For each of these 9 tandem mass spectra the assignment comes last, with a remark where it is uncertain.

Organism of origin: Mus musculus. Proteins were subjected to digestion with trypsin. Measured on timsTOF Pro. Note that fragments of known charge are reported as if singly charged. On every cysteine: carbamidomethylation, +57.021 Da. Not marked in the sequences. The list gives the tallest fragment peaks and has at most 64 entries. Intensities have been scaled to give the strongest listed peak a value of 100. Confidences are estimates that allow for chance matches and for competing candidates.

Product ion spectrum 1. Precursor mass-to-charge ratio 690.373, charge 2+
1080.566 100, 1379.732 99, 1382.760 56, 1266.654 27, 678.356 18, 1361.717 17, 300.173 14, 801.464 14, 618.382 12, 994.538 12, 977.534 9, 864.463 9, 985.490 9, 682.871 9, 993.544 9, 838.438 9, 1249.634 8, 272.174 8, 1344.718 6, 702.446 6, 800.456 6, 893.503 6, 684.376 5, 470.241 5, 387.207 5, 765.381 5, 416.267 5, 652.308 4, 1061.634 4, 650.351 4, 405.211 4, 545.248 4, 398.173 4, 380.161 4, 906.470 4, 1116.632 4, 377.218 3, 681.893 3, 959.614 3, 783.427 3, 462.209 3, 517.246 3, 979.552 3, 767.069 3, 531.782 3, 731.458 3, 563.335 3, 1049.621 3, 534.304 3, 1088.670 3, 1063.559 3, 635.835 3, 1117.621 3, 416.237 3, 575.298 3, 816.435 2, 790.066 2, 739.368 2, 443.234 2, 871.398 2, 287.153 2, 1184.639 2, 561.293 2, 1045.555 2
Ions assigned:
mz,ion
1080.57,y8
1266.65,y9
678.36,y5
300.17,b2
993.54,y7
1249.63,y9-NH3
272.17,a2
684.38,b5-H2O
470.24,b4-H2O
387.21,b3
416.27,y3
531.78,y8-H2O^2
563.34,y4
1063.56,y8-NH3
Shortlist:
1) IWSTK(hib)DFLQR (probable)
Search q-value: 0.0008; Measured neutral mass: 1378.731 Da; Residues whose order the peaks leave open: T4-K5, L8-R10

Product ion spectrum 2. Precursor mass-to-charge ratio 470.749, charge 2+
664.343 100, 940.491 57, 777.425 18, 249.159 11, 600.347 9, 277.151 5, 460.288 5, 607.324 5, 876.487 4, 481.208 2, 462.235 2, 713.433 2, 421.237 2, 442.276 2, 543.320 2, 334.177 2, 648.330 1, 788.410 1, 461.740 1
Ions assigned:
mz,ion
664.34,y5
940.49,p
777.43,y6
249.16,a2
600.35,y5-CH4SO
277.15,b2
460.29,y3
607.32,y4
481.21,b4
462.24,p-NH3^2
442.28,y3-H2O
543.32,y4-CH4SO
334.18,b3
461.74,p-H2O^2
Shortlist:
1) YIGM(ox)AK(hib)R (probable)
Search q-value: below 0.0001; Measured neutral mass: 939.483 Da; Residues whose order the peaks leave open: A5-R7

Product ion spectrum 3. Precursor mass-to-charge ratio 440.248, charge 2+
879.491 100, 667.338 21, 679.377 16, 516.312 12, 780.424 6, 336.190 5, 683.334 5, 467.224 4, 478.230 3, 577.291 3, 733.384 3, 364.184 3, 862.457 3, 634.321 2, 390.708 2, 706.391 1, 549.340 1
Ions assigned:
mz,ion
879.49,p
679.38,y6
516.31,y5
336.19,a2
478.23,b3
577.29,b4
733.38,b6
364.18,b2
634.32,b5
Shortlist:
1) K(lac)YNVGVK (likely)
Measured neutral mass: 878.481 Da

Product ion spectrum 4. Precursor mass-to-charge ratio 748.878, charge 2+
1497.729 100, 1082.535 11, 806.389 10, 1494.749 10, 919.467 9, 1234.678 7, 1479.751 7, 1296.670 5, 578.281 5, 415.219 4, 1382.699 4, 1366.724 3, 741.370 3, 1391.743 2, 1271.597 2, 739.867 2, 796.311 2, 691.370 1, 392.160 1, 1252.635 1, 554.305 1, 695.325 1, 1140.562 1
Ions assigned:
mz,ion
1082.54,y10
806.39,y8
919.47,y9
1296.67,y11
578.28,b4
415.22,b3
739.87,p-H2O^2
691.37,b5
Shortlist:
1) AEK(hib)YLGGTDDLTK (possible)
Measured neutral mass: 1495.741 Da

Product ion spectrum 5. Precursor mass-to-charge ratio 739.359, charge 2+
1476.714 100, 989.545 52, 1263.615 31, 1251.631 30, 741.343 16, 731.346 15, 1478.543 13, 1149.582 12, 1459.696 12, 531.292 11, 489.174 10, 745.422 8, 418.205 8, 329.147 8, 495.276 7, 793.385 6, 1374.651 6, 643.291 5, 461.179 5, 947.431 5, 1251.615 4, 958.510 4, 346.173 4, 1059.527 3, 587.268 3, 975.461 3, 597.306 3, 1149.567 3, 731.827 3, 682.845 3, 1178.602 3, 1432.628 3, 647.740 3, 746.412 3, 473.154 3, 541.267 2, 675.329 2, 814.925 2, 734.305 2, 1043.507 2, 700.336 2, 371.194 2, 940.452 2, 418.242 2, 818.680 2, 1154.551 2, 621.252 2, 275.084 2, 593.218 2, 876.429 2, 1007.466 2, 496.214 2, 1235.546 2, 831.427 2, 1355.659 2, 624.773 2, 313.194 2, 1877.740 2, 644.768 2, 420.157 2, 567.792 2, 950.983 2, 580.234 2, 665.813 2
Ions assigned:
mz,ion
989.55,y7
1263.62,y9
531.29,y4
489.17,b4
745.42,y5
418.21,y3
329.15,b3
495.28,y7^2
643.29,b10-H2O^2
461.18,a4
947.43,b7
1149.57,y8
Shortlist:
1) DVNCPFK(hib)IQDR (probable)
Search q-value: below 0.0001; Measured neutral mass: 1476.703 Da; Residues whose order the peaks leave open: D1-V2, P5-F6, Q9-R11

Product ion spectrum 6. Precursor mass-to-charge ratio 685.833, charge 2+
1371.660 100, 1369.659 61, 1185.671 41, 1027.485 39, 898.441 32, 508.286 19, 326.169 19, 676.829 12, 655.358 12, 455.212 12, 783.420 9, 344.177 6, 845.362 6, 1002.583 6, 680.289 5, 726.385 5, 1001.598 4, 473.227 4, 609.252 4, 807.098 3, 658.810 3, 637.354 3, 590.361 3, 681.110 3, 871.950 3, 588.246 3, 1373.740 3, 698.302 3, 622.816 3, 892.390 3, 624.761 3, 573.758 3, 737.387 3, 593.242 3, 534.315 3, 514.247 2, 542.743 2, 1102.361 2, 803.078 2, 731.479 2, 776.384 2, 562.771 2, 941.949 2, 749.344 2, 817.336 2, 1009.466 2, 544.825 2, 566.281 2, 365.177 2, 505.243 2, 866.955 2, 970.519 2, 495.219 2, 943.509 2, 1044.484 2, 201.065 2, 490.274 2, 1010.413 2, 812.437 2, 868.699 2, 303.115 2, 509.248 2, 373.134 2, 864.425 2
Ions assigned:
mz,ion
1027.49,y9
898.44,y8
508.29,y4
326.17,b2-H2O
676.83,p-H2O^2
655.36,y5
455.21,b3-H2O
783.42,y7
344.18,b2
845.36,b7-H2O
726.39,y6
473.23,b3
637.35,y5-H2O
588.25,b4
698.30,b6-H2O
514.25,y9^2
1009.47,y9-H2O
505.24,y9-H2O^2
490.27,y4-H2O
373.13,int. EDGA
Shortlist:
1) EK(hib)EDGAFSFVR (probable)
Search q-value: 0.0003; Measured neutral mass: 1369.651 Da; Residues whose order the peaks leave open: E1-K2, S8-R11

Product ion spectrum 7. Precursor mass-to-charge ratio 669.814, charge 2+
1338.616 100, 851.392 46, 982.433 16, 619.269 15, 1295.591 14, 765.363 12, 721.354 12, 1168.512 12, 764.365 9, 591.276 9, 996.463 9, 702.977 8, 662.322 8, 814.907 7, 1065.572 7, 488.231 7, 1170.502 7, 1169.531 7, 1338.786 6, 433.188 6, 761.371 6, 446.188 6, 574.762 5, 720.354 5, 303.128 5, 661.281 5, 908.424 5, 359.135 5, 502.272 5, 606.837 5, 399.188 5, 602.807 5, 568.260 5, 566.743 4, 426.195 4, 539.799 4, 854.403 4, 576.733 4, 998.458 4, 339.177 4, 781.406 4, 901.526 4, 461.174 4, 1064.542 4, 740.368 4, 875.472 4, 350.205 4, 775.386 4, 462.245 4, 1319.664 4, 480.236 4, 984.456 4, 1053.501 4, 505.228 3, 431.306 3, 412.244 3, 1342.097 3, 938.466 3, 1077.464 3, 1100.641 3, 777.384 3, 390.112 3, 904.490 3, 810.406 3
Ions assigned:
mz,ion
1338.62,p
851.39,y6
982.43,y7
619.27,b5
1168.51,y8
591.28,a5
488.23,b4
720.35,y5
426.20,y6^2
339.18,b3-H2O
Shortlist:
1) AVWMMDSEK(hib)R (possible)
Measured neutral mass: 1337.613 Da

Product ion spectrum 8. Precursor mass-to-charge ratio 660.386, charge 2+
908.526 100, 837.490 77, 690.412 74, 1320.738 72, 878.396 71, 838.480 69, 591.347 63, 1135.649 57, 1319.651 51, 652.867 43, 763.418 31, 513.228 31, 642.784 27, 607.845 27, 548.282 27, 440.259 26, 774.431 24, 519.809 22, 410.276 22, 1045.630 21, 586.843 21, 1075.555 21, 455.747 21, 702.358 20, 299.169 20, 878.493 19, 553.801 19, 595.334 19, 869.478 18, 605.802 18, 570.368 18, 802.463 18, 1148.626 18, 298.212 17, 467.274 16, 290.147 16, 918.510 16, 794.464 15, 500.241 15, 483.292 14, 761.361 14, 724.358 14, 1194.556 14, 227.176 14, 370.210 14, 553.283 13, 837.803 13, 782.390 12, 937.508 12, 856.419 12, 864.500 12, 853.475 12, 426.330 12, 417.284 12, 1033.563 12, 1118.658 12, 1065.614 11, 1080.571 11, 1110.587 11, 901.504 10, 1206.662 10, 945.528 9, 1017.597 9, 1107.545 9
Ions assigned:
mz,ion
908.53,y7
837.49,y6
690.41,y5
591.35,y4
1135.65,y9
299.17,b3
595.33,y10-NH3^2
483.29,b5
370.21,int. ANLA
1206.66,y10
Shortlist:
1) IANLAFVTK(hib)TR (probable)
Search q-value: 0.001; Measured neutral mass: 1318.757 Da; Residues whose order the peaks leave open: T8-R11

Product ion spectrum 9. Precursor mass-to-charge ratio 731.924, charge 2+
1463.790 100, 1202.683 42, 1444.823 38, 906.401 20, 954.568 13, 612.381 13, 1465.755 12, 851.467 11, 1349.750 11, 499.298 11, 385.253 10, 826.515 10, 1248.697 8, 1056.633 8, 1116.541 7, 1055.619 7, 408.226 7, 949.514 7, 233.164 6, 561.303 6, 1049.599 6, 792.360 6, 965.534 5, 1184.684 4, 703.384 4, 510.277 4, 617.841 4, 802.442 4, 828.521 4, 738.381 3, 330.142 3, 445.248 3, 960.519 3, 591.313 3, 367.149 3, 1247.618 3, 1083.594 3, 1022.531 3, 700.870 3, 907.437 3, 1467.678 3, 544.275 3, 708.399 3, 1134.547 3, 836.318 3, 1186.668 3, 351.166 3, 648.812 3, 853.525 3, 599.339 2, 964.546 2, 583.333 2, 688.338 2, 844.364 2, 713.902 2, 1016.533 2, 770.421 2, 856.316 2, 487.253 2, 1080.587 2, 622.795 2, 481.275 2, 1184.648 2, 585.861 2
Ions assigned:
mz,ion
1202.68,y9
954.57,y7
612.38,y5
851.47,b6
1349.75,y10
499.30,y4
385.25,y3
826.52,y6
1055.62,y8
408.23,b3
233.16,a2
1184.68,y9-H2O
591.31,int. FTQK(hib)
964.55,b7
Shortlist:
1) IFFTQK(hib)LNPIR (probable)
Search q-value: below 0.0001; Measured neutral mass: 1461.833 Da; Residues whose order the peaks leave open: P9-R11